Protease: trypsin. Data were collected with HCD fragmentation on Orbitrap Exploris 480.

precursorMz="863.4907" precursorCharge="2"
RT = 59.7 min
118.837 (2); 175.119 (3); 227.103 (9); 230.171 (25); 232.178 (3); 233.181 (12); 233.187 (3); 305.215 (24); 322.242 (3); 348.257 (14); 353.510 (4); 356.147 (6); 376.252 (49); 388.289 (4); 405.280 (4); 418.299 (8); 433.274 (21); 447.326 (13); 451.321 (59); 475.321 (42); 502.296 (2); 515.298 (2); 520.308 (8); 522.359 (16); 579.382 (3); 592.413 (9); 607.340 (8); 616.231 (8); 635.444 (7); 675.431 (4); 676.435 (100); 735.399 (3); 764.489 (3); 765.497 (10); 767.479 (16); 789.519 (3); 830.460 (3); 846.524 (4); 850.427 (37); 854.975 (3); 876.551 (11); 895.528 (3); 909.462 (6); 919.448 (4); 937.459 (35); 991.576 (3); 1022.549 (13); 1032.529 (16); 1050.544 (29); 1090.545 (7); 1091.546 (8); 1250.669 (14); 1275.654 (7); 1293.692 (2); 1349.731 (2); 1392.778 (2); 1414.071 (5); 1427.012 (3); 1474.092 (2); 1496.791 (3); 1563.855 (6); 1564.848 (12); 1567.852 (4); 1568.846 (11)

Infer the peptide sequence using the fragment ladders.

The precursor, m/z 863.4907 with charge state 2+, has neutral mass 1724.967 Da.

Reading from the C-terminal end, the y series starts at water plus a proton (19.018):
y1 451.321: +432.303 = K(+304.21)
y2 579.382: +128.061 = Q
y3 676.435: +97.053 = P
y4 789.519: +113.084 = L/I
y5 876.551: +87.032 = S
y6 991.576: +115.025 = D
y 1293.692: +302.116 = an open gap
Step from the last y ion to MH+: 432.28 = Q with the terminal +304.21

Series: b; read from: N-terminus; start: a proton (1.007):
b1 433.274: +432.267 = Q with the terminal +304.21
b2 520.308: +87.034 = S
b3 607.340: +87.032 = S
b4 735.399: +128.059 = Q
b5 850.427: +115.028 = D
b6 937.459: +87.032 = S
b7 1050.544: +113.085 = L/I
b9 1275.654: +225.110 = a gap that fits P + Q (order open)
The last b ion falls 432.31 short of MH+ minus water, which corresponds to K(+304.21)

The peptide [TMTpro]-QSSQDSLPQK[TMTpro] is the match, with a theoretical mass of 1724.955 Da. The mass differences alone cannot distinguish L from I.

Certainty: almost certain
Labelled peaks:
305.215 → cleaved tag
405.280 → a1
433.274 → b1
451.321 → y1
502.296 → b2-H2O
520.308 → b2
579.382 → y2
607.340 → b3
676.435 → y3
735.399 → b4
789.519 → y4
850.427 → b5
854.975 → precursor-NH3^2
876.551 → y5
909.462 → a6
919.448 → b6-H2O
937.459 → b6
991.576 → y6
1022.549 → a7
1032.529 → b7-H2O
1050.544 → b7
1275.654 → b9
1293.692 → y9